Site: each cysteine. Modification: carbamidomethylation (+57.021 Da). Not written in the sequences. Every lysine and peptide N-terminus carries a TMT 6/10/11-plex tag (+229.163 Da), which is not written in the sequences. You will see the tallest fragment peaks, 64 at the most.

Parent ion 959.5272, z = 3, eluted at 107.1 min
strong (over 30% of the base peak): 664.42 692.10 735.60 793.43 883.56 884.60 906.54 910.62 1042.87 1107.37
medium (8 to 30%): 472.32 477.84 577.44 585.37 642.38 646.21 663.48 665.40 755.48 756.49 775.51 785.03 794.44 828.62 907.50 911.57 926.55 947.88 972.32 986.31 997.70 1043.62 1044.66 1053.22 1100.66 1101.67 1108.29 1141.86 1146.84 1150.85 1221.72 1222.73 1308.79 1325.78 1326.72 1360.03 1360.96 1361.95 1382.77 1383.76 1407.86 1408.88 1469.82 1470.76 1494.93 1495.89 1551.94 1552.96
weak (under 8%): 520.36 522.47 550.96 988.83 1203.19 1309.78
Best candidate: GGQIGLQAPGLSVSGPQGHLESGSGK
Estimated confidence: high, 99%
Modifications: only the fixed ones
Calculated mass: 2875.5558 Da
Intensity explained: 85%
Cleavages seen: 17 of 25
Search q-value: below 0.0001
Protein: Neuroblast differentiation-associated protein AHNAK (AHNAK, Q09666)
Location: 5630-5655
Protein's organism: Homo sapiens
Neutral mass: 2875.560 Da
Labelled peaks:
ion	m/z
b7	883.56
y5	664.42
y6	793.43
y7	906.54
b21²⁺	1107.37
b7 M+1	884.60
y13²⁺	735.60
b20²⁺	1042.87
y12²⁺	692.10
y8	1043.62
b6	755.48
b19²⁺	986.31
y11²⁺	663.48
y15²⁺	828.62
y9	1100.66
y4	577.44
y13	1469.82
y19²⁺	997.70
y11	1325.78
b4	585.37
b5	642.38
y7 M+1	907.50
y6 M+1	794.44
b14	1494.93
y12	1382.77
a8	926.55
y13 M+1	1470.76
b13	1407.86
b3	472.32
y14²⁺	785.03
b11	1221.72
b12	1308.79
b15	1551.94
y22²⁺	1146.84
y5 M+1	665.40
b13 M+1	1408.88
y8 M+1	1044.66
b14 M+1	1495.89
y12 M+1	1383.76
y9 M+1	1101.67
b6 M+1	756.49
b15 M+1	1552.96
b22²⁺	1150.85
y11 M+1	1326.72
b22-H2O²⁺	1141.86
y3	520.36
y9²⁺	550.96
b12 M+1	1309.78
y23²⁺	1203.19
y19-H2O²⁺	988.83
y8²⁺	522.47

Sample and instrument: The sample derives from Homo sapiens. Peptides were produced with trypsin as the protease. Mass spectrometer Orbitrap Fusion, fragmentation CID. Expect fragment mass errors of up to 0.5 m/z.